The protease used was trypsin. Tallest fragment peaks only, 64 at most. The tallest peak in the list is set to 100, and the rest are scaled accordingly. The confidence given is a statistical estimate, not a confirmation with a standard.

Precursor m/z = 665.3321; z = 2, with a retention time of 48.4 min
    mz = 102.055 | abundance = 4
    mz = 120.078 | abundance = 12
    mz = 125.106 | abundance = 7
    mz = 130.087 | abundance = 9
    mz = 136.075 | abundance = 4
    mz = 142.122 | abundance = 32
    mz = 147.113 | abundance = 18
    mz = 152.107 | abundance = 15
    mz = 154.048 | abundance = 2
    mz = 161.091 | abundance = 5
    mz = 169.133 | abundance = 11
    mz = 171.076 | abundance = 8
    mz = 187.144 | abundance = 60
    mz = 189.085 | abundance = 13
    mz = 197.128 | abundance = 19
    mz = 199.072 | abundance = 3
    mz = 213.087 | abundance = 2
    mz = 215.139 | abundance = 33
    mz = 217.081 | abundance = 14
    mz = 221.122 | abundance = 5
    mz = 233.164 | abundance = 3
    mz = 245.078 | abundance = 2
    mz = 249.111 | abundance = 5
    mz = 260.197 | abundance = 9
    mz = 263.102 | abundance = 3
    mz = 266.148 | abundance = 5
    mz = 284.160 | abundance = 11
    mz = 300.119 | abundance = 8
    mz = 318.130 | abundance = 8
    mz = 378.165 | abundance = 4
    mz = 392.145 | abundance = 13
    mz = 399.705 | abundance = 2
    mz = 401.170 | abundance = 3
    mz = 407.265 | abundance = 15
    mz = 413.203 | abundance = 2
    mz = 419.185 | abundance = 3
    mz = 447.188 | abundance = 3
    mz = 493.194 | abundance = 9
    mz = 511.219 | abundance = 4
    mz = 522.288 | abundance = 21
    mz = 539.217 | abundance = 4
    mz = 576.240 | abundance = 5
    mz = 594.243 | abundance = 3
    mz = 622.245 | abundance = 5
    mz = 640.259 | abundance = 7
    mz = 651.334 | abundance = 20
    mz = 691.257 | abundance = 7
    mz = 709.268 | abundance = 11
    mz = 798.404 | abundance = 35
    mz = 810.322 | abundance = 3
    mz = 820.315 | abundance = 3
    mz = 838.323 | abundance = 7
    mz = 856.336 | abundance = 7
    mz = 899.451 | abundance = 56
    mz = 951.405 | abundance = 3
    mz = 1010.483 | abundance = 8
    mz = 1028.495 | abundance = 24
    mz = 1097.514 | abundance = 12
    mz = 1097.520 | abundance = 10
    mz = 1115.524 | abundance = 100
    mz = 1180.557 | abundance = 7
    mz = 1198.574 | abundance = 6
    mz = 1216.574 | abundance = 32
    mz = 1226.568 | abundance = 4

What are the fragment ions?
102.055 -> immonium E, 120.078 -> immonium F, 130.087 -> y1-NH3, 147.113 -> y1, 161.091 -> int(TS-CO), 171.076 -> int(TS-H2O), 187.144 -> a2, 189.085 -> int(TS), 197.128 -> b2-H2O, 199.072 -> int(SE-H2O), 215.139 -> b2, 217.081 -> int(SE), 245.078 -> int(ED), 260.197 -> y2, 263.102 -> int(DF), 284.160 -> b3-H2O, 300.119 -> int(TSE-H2O), 318.130 -> int(TSE), 378.165 -> int(ETF), 392.145 -> int(FED), 399.705 -> y6++, 407.265 -> y3, 413.203 -> b4-H2O, 493.194 -> int(TFED), 522.288 -> y4, 539.217 -> int(FEDF), 651.334 -> y5, 798.404 -> y6, 899.451 -> y7, 1010.483 -> y8-H2O, 1028.495 -> y8, 1097.514 -> y9-H2O, 1115.524 -> y9, 1216.574 -> y10

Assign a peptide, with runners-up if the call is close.
LTSETFEDFIK
Confidence: 99%
Competing matches: n/a

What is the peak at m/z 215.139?
For m/z 215.139, the assignment is b2: the first 2 residues (LT), charge 1+.

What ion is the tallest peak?
The annotation at m/z 1115.524 is y9, which stands for the last 9 residues (SETFEDFIK), charge 1+.

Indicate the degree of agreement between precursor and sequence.
Since the calculated m/z is 665.3323, the error works out to -0.3 ppm.